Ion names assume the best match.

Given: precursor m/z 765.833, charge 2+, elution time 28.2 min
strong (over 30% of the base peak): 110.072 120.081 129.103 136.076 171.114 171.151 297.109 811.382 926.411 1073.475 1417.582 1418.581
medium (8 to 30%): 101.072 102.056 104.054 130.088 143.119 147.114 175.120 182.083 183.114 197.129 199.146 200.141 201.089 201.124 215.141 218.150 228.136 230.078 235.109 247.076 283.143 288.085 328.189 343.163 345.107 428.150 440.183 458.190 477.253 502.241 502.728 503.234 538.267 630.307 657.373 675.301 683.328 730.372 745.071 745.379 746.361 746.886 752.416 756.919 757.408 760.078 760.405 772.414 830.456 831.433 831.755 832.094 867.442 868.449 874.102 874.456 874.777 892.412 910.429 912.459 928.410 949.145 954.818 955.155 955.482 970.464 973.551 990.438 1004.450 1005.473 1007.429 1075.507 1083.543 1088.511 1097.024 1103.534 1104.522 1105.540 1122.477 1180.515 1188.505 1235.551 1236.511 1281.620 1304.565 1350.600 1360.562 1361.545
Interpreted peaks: 182.083 [y1 +Y]; 297.109 [y2 +D]; 428.150 [y3 +M]; 683.328 [y5 +RV]; 811.382 [y6 +Q]; 926.411 [y7 +D]; 1073.475 [y8 +F]; 1188.505 [y9 +D]; 1360.562 [y11 +GD]; 1417.582 [y12 +G]; 171.114 [b2 +LG]; 228.136 [b3 +G]; 343.163 [b4 +D]; 458.190 [b5 +D]; 1004.450 [b9]; 502.728 [b9²⁺]; 1103.534 [b10 +V]; 675.301 [b12²⁺ +MD]; 440.183 [b5-H2O]; 143.119 [a2]; 200.141 [a3]; 230.078 [int(GGD)]; 288.085 [int(GDD)]; 345.107 [int(GGDD)]; 101.072 [imm. Q]; 104.054 [imm. M]; 120.081 [imm. F]; 136.076 [imm. Y]; 503.234 [b9²⁺ iso1]; 1418.581 [y12 iso1]
Sequences that fit:
  LGGDDFDQRVMDY (confidence 99%)
Modifications: none; Elemental formula: C65H95N17O24S; Theoretical neutral mass: 1529.6457 Da; Intensity explained: 42%; Bonds covered: 12 of 12; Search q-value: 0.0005; Taxon: Acididesulfobacillus acetoxydans; Observed mass: 1529.651 Da; Order not fixed by the main ion series: none

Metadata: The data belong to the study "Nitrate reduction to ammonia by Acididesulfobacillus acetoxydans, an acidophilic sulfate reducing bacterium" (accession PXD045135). Source species: Acididesulfobacillus acetoxydans. Protease for the digest: trypsin. Peptides were fragmented with HCD and the spectra were recorded on Orbitrap Exploris 480.